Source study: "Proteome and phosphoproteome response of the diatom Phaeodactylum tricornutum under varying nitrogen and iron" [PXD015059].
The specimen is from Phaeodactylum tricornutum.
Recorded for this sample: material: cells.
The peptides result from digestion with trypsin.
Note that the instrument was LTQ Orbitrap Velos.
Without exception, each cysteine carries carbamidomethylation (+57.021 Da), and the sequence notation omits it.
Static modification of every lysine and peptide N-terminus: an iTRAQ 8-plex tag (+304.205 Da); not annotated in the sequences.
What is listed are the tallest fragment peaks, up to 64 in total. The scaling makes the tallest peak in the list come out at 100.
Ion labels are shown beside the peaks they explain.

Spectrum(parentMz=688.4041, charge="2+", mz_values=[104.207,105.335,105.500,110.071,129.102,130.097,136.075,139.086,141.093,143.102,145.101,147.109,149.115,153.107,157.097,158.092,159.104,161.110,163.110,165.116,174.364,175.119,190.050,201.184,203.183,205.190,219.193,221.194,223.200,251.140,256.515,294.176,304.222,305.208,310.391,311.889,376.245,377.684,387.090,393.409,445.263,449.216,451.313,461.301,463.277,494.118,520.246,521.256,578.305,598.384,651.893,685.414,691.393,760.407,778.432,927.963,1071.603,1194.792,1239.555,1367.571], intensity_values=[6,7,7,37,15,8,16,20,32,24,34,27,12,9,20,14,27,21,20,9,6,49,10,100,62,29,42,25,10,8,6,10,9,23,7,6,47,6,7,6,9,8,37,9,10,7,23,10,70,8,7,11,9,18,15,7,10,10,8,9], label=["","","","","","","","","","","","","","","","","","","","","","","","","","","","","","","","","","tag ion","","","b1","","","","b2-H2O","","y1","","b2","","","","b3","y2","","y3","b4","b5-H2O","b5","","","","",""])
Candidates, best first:
1) ASDLSFK (high)
Elemental formula: C48[13C]14H102N14[15N]2O18 | Monoisotopic mass: 1374.7968 Da | Intensity explained: 23% | Protein: Cytochrome b-c1 complex subunit 7 (PHATRDRAFT_46133, B7G063) | Protein's organism: Phaeodactylum tricornutum | Order taken from the database: none